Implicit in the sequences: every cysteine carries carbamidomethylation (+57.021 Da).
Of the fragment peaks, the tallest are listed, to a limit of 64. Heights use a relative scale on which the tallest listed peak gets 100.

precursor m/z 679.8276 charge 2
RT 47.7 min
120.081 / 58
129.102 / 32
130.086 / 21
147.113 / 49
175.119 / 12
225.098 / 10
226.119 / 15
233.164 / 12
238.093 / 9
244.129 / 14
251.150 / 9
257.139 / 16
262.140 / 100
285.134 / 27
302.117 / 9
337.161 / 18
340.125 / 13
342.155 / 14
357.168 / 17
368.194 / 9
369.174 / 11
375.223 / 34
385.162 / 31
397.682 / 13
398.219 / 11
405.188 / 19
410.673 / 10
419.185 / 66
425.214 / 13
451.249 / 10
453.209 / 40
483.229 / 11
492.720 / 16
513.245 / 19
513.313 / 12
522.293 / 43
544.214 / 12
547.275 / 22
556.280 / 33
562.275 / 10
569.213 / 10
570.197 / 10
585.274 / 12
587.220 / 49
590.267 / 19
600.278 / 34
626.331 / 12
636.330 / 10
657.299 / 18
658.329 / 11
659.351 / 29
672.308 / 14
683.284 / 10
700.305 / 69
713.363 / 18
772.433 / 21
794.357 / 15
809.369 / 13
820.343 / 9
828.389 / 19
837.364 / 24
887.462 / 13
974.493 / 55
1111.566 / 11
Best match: (carb)-GFHSDLHFLDK (0.99)
Modified residues: carbamylation on the N-terminus | Molecular formula: C62H87N17O18 | Bond coverage: 9 of 10 | Protein match: Formin-like protein 1 (FMNL1, O95466) | Location: 896-906 | Organism: Homo sapiens | Precursor neutral mass: 1357.641 Da | Order taken from the database: G1-F2
Explained peaks:
F immonium: 120.081
y1-H2O: 129.102
y1-NH3: 130.086
y1: 147.113
int HS: 225.098
y2-H2O: 244.129
int LH: 251.150
int FH-CO: 257.139
y2: 262.140
int FH: 285.134
int HSD: 340.125
a3: 357.168
y3: 375.223
b3: 385.162
int LHF: 398.219
b7(2+): 419.185
int HSDL: 453.209
b8(2+): 492.720
int DLHF: 513.245
y4: 522.293
y9-H2O(2+): 547.275
y9(2+): 556.280
b5-H2O: 569.213
b5: 587.220
y5: 659.351
a6: 672.308
b6: 700.305
y6: 772.433
a7: 809.369
b7: 837.364
y7: 887.462
y8: 974.493

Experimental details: The analysed material came from Homo sapiens. Sample conditions: clinical group: histologically normal; time: adult; material: monocytes; extract: basic reversed-phase peptide fractionation; method: basic reversed-phase fractionation, LTQ Orbitrap Elite; fraction: 11. Fragmentation used: HCD.